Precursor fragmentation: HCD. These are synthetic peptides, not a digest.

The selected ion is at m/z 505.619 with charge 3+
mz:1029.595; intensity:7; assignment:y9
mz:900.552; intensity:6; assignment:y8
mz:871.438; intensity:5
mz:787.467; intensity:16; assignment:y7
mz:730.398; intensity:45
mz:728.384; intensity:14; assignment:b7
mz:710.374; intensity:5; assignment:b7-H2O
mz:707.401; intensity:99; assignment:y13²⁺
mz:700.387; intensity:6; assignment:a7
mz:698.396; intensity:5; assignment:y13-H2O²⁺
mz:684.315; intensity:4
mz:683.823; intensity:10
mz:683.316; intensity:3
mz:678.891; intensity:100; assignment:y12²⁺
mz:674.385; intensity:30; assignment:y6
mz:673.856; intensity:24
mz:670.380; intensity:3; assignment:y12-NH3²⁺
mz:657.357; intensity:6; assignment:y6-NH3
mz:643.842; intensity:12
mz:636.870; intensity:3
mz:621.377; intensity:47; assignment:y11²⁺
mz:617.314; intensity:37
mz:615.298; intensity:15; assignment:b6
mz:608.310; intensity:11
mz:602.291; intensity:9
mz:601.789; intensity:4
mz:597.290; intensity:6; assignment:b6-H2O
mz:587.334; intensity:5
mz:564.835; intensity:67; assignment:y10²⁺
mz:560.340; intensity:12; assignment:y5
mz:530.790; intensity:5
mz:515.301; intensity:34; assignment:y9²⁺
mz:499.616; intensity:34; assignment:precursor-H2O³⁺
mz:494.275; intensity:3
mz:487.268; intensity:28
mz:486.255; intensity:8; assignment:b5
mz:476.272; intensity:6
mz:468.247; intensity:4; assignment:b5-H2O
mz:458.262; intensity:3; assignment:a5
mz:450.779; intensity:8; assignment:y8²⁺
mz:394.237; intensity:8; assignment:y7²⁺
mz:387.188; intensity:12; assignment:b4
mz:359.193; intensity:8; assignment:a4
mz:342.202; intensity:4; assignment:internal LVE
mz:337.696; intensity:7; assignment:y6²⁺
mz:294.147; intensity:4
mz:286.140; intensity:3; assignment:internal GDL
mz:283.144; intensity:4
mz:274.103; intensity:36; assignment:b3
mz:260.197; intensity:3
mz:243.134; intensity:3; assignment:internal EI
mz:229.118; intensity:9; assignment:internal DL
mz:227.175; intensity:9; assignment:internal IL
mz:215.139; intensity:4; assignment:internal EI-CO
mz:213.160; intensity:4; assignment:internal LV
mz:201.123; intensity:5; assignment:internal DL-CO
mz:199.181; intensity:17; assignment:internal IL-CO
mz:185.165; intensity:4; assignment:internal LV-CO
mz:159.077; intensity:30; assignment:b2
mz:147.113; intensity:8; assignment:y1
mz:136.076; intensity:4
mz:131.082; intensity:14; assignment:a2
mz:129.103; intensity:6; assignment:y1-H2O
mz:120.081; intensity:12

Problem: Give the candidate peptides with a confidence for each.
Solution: TGDLVEILNGEKVK (prob. 0.99)

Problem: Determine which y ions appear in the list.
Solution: y1, y5, y6, y7, y8, y9, y10, y11, y12 and y13.

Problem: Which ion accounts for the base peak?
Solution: m/z 678.891 is assigned as y12²⁺, that is, the last 12 residues (DLVEILNGEKVK), charge 2+.

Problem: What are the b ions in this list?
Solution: b2, b3, b4, b5, b6 and b7.